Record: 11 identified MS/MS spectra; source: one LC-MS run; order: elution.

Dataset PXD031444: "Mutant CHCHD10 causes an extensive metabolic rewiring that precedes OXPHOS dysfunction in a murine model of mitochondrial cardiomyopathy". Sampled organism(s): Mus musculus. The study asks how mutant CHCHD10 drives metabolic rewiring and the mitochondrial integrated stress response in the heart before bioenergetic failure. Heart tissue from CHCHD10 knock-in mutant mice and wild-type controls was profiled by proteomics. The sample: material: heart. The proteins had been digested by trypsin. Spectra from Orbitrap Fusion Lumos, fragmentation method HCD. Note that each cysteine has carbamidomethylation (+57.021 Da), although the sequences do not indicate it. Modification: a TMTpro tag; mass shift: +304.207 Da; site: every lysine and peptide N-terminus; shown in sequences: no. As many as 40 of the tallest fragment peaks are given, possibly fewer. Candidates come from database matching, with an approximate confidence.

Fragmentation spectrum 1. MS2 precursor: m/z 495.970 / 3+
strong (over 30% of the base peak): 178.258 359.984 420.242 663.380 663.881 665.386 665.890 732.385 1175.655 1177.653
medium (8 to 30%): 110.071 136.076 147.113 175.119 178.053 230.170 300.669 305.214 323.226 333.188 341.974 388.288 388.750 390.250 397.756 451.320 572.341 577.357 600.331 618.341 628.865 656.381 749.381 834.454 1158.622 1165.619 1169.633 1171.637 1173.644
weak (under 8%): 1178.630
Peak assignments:
175.119 → y1
333.188 → y3
749.381 → y7
577.357 → b5 2+
305.214 → intact tag
Possible identities:
- KISSESAR - 90%

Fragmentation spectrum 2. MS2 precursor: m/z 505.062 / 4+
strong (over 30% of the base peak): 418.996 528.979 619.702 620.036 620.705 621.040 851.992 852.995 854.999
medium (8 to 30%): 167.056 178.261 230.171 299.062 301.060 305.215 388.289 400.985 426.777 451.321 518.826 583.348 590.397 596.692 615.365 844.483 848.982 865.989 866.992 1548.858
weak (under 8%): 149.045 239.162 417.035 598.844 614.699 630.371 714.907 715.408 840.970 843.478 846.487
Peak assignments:
451.321 → y1
518.826 → y7 2+
583.348 → y8 2+
426.777 → b2 2+
598.844 → b6 2+
590.397 → y2-NH3
305.215 → intact tag
Possible identities:
- KDEGTGTLRK - 90%

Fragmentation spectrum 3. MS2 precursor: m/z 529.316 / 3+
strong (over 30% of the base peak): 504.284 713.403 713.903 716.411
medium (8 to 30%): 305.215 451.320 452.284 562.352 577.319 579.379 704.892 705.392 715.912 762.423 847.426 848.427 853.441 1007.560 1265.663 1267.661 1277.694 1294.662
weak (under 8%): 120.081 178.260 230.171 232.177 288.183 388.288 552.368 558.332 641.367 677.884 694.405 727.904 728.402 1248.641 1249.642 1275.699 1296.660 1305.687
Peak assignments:
451.320 → y1
579.379 → y2
694.405 → y3
288.183 → b2 2+
1007.560 → b6
504.284 → b6 2+
562.352 → y2-NH3
558.332 → b2-NH3
762.423 → b4-NH3
120.081 → imm F
305.215 → intact tag
Possible identities:
- NRFGIDQK - 99%

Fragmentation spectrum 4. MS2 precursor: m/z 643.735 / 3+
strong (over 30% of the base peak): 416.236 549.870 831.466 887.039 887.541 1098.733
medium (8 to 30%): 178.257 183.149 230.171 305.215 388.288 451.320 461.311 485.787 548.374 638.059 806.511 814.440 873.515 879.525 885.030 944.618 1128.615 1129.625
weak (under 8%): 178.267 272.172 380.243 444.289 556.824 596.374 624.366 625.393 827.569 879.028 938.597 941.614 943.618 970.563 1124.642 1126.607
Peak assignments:
272.172 → y2
1098.733 → y7
549.870 → y7 2+
461.311 → b1
831.466 → b5
416.236 → b5 2+
556.824 → b8 2+
814.440 → b5-NH3
638.059 → p-NH3 3+
827.569 → internal-PALLK
305.215 → intact tag
Possible identities:
- RPGTDPALLKPR - 90%

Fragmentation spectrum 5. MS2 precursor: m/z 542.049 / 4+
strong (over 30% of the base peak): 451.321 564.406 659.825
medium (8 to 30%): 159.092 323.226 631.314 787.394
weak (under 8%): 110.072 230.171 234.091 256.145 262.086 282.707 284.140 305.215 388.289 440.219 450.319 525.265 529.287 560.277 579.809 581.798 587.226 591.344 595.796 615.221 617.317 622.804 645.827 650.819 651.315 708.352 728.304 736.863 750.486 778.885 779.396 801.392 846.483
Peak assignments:
451.321 → y1
564.406 → y2
282.707 → y2 2+
750.486 → y3
560.277 → b7 2+
595.796 → b8 2+
631.314 → b9 2+
659.825 → b10 2+
708.352 → b11 2+
801.392 → b12 2+
650.819 → b10-H2O 2+
256.145 → internal-PW-CO
284.140 → internal-PW
110.072 → imm H
159.092 → imm W
305.215 → intact tag
Possible identities:
- CTTDHISAAGPWLK - 99%

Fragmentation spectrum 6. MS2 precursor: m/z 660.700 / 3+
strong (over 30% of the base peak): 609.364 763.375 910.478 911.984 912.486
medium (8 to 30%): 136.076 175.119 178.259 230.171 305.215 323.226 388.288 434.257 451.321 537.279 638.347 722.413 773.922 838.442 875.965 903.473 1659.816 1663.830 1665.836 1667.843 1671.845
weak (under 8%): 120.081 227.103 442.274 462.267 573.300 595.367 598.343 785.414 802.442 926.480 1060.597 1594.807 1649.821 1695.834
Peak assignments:
175.119 → y1
537.279 → y4
763.375 → y6
598.343 → y7 2+
773.922 → y10 2+
434.257 → b1
638.347 → b3
785.414 → b4
609.364 → b5 2+
722.413 → b7 2+
120.081 → imm F
136.076 → imm Y
305.215 → intact tag
Possible identities:
- EGFFKPEYQAR - 99%

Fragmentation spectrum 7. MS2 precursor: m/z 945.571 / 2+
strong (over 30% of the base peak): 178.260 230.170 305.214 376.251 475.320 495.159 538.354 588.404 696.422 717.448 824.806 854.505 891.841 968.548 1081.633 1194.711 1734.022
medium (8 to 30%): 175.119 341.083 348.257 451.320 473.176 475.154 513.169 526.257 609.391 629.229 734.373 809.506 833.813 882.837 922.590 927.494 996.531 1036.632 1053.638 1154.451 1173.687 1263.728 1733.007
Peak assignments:
451.320 → y1
538.354 → y2
609.391 → y3
696.422 → y4
809.506 → y5
922.590 → y6
1036.632 → y7
1173.687 → y8
376.251 → b1
475.320 → b2
588.404 → b3
717.448 → b4
854.505 → b5
968.548 → b6
1081.633 → b7
1194.711 → b8
1263.728 → b9-H2O
348.257 → a1
1053.638 → a7
305.214 → intact tag
Possible identities:
- AVIEHNLLSASK - 99%

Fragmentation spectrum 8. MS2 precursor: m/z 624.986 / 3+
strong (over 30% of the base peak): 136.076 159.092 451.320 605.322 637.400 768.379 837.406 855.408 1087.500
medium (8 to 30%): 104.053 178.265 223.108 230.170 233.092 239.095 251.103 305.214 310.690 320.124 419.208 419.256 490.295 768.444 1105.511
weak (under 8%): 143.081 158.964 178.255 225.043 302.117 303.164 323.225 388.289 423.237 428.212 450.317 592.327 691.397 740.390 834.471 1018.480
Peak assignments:
451.320 → y1
637.400 → y2
768.444 → y3
419.256 → b1
490.295 → b2
605.322 → b3
768.379 → b4
1018.480 → b6
1105.511 → b7
310.690 → y2-NH3 2+
837.406 → b5-H2O
1087.500 → b7-H2O
740.390 → a4
223.108 → internal-YS-CO
233.092 → internal-YS-H2O
251.103 → internal-YS
104.053 → imm M
136.076 → imm Y
159.092 → imm W
305.214 → intact tag
Possible identities:
- NADYSYSMWK - 99%

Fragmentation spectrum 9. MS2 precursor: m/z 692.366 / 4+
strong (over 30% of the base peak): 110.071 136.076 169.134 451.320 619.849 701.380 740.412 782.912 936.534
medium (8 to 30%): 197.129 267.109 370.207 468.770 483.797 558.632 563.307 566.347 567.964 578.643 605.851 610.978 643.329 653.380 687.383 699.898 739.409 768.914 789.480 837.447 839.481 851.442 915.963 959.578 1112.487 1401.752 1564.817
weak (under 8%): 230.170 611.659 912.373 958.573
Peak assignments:
451.320 → y1
566.347 → y2
653.380 → y3
740.412 → y4
839.481 → y5
936.534 → y6
468.770 → y6 2+
739.409 → b3
370.207 → b3 2+
563.307 → b6 2+
619.849 → b7 2+
1401.752 → b8
701.380 → b8 2+
1564.817 → b9
782.912 → b9 2+
851.442 → b10 2+
567.964 → b10 3+
915.963 → b11 2+
610.978 → b11 3+
643.329 → b12 3+
169.134 → internal-PV-CO
197.129 → internal-PV
267.109 → internal-HE
110.071 → imm H
136.076 → imm Y
Possible identities:
- RYDLLCLYYHEPVSSDK - 99%

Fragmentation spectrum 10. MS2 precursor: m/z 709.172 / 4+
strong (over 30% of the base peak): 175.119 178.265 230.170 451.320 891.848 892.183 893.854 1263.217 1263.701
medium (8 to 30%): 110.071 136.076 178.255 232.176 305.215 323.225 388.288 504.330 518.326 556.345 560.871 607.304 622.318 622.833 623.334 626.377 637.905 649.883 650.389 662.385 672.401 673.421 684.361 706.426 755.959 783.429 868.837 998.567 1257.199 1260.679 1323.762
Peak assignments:
175.119 → y1
556.345 → y6 2+
1323.762 → y8
662.385 → y8 2+
649.883 → b6 2+
706.426 → b7 2+
755.959 → b8 2+
136.076 → imm Y
305.215 → intact tag
650.389 → b6 2+ isotope
Possible identities:
- FKVEEGIVPDKEYVLR - 90%

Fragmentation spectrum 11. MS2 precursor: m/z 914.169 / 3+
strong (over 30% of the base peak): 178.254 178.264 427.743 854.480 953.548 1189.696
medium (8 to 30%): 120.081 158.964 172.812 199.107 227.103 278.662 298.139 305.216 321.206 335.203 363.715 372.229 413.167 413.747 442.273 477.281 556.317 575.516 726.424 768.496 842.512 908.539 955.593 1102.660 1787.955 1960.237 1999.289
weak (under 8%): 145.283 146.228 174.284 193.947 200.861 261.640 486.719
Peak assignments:
842.512 → y7
955.593 → y8
1102.660 → y9
1189.696 → y10
1787.955 → y16
442.273 → b1
556.317 → b2
278.662 → b2 2+
335.203 → b3 2+
726.424 → b4
363.715 → b4 2+
854.480 → b5
427.743 → b5 2+
953.548 → b6
477.281 → b6 2+
199.107 → internal-PE-CO
227.103 → internal-PE
298.139 → internal-PEA
413.167 → internal-PEAD
120.081 → imm F
305.216 → intact tag
Possible identities:
- HNLGQVPEADSVSFLQELLALR - 90%